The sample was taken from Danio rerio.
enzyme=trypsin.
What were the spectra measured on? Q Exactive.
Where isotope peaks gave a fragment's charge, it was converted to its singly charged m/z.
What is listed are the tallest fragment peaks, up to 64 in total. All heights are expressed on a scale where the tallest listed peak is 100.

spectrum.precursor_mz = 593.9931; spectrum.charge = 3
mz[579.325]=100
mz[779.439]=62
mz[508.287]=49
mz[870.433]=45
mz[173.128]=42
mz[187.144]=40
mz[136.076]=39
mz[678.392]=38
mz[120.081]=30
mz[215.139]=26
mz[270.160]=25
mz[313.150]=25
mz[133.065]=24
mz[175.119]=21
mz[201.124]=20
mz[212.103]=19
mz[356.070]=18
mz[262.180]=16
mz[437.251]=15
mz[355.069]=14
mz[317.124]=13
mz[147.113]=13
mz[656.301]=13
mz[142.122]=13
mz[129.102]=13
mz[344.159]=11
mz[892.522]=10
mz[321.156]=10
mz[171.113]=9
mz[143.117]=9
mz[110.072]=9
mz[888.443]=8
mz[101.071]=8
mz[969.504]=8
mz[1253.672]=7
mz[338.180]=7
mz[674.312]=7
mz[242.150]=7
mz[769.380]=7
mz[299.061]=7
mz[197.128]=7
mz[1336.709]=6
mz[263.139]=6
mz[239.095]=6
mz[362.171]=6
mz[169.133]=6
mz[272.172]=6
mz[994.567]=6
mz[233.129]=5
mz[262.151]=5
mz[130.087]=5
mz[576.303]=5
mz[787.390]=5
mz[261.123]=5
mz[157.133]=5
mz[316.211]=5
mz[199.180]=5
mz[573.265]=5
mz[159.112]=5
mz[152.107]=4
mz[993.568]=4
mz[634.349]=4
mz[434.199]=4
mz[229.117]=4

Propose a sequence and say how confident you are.
1. LTPNTPYTITVAAVYR: 99%

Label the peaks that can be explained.
imm(Y) = 136.076, int(VA-CO) = 143.117, int(VA) = 171.113, int(TV-CO) = 173.128, y1 = 175.119, a2 = 187.144, b2-H2O = 197.128, int(TV) = 201.124, int(PN) = 212.103, b2 = 215.139, int(PY-CO) = 233.129, int(VAA) = 242.150, int(PY) = 261.123, int(VY) = 263.139, int(TPN) = 313.150, y2-NH3 = 321.156, y2 = 338.180, int(TPY-H2O) = 344.159, int(TPY) = 362.171, y3 = 437.251, y4 = 508.287, int(PNTPY) = 573.265, int(PYTIT) = 576.303, y5 = 579.325, int(PNTPYT) = 674.312, y6 = 678.392, b7-H2O = 769.380, y7 = 779.439, b7 = 787.390, b8-H2O = 870.433, b8 = 888.443, y8 = 892.522, y9 = 993.568, y12-H2O = 1336.709

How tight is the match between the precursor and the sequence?
Theoretical m/z = 593.9928, thus error = +0.4 ppm.

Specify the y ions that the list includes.
y1, y2, y3, y4, y5, y6, y7, y8 and y9.

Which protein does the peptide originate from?
Collagen alpha-1(XII) chain (col12a1b, A0A8M6YUY1), residues 1816 to 1831.